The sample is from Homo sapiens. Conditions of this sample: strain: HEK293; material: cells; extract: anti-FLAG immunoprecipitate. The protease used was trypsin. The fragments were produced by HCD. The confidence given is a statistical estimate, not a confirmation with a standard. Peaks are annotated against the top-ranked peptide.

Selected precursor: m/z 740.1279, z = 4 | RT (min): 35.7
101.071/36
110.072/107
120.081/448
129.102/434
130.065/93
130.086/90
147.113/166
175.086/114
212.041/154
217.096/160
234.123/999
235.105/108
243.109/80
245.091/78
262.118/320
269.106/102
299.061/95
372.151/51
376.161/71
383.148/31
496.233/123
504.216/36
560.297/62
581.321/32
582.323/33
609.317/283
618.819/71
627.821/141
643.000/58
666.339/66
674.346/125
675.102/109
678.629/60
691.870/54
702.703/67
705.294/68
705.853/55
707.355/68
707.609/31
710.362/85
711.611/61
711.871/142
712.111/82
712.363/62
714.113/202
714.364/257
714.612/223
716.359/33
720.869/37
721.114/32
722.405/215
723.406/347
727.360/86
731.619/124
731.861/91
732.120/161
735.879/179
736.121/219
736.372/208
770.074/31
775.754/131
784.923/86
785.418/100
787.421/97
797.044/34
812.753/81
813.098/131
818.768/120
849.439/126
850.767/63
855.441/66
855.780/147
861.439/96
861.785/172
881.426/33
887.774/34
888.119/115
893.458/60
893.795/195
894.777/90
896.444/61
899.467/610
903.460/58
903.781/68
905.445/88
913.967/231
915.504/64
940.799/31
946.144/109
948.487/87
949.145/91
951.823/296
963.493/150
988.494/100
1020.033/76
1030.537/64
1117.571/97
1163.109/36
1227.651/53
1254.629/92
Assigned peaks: y_1 147.113 | y_5 560.297 | y_6 674.346 | y_7 787.421 | y_8 915.504 | y_9 1030.537 | y_10 1117.571 | y_11 1254.629 | y_11(2+) 627.821 | y_12(2+) 691.870 | y_14(2+) 784.923 | y_15(2+) 849.439 | y_16(2+) 913.967 | y_17(2+) 963.493 | y_18(2+) 1020.033 | y_21(2+) 1163.109 | y_21(3+) 775.754 | y_22(2+) 1227.651 | y_22(3+) 818.768 | y_23(3+) 861.439 | y_24(3+) 899.467 | y_25(3+) 948.487 | y_25(4+) 711.611 | b_2 262.118 | b_3 376.161 | b_4 504.216 | b_24(3+) 894.777 | y_1-H2O 129.102 | y_1-NH3 130.086 | y_2-NH3(2+) 130.065 | y_11-H2O(2+) 618.819 | y_16-NH3(2+) 905.445 | b_2-NH3 245.091 | a_2 234.123 | precursor-NH3(4+) 735.879 | internal-NQ 243.109 | internal-NQE 372.151 | Q immonium 101.071 | H immonium 110.072 | F immonium 120.081 | y_14(2+) 13C 785.418
Assignment: NFNQEGTKLVEESVKHSDKLNGNLEK 99%
Modifications: none | Monoisotopic mass: 2956.4890 Da | Share of listed intensity explained: 49% | Species: Homo sapiens | Order not shown by the fragments: G6-K8, S13-V14, G22-L24